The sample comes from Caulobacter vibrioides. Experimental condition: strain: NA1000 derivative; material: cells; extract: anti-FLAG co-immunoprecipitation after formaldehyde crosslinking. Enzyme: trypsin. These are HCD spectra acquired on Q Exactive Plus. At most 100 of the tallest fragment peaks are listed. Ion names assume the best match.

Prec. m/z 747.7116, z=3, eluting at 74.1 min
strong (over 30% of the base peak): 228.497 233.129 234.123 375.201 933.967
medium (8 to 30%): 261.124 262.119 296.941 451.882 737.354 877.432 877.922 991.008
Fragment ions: y6 at 737.354 | y15^2 at 877.432 | y16^2 +I at 933.967 | b2 +NF at 262.119 | b3 +I at 375.201 | a2 at 234.123
Candidate sequences:
1) NFIIGVEMTEKELQSAFER - 60%
2) none of these - 40%
Measured neutral mass: 2240.113 Da